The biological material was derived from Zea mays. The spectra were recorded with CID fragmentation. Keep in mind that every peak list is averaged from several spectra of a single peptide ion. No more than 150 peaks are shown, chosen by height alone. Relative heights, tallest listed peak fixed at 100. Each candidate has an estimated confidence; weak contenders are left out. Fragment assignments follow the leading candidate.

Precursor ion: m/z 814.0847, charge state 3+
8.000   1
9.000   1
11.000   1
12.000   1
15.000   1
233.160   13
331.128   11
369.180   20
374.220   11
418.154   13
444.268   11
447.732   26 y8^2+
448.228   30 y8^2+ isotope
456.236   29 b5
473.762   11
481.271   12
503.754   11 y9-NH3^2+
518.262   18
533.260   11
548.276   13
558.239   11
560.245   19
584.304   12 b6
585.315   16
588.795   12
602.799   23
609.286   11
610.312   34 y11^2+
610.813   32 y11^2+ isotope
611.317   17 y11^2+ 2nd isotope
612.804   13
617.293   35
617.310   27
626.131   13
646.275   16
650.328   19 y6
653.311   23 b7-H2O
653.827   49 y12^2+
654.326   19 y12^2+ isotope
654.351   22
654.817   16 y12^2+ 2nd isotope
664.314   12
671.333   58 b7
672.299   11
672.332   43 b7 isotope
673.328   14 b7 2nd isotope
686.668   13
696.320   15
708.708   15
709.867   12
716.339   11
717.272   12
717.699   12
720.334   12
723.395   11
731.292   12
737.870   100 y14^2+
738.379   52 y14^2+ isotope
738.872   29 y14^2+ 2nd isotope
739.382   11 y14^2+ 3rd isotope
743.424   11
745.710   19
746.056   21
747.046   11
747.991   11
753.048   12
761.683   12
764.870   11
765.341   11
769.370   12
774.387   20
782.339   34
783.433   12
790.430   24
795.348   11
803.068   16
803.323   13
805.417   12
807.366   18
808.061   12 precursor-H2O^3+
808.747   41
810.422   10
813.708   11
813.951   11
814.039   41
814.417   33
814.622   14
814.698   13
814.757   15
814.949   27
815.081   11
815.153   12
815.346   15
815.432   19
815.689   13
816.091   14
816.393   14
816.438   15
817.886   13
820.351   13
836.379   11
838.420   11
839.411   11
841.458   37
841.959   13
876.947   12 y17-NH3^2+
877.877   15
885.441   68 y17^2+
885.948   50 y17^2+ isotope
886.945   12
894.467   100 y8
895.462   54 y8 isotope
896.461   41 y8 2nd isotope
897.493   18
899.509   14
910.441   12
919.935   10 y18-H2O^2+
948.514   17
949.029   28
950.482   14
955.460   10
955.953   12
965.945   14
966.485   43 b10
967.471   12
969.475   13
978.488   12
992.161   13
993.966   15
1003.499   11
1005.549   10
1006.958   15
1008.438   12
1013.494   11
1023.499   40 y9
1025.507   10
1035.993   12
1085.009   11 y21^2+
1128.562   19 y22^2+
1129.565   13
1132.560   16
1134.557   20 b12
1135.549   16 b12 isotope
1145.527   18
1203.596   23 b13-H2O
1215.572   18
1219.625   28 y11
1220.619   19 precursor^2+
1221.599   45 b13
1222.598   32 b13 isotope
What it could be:
1) AISPSQSPPTPASPVEPFGFDALK, probability 0.90
Chemical formula: C112H170N26O35
Intensity explained: 44%
Cleavages seen: 11 of 23
Stretches of unproven order: A1-I2, P4-S5, P8-T10, P11-A12, P14-V15, P17-F18, G19-K24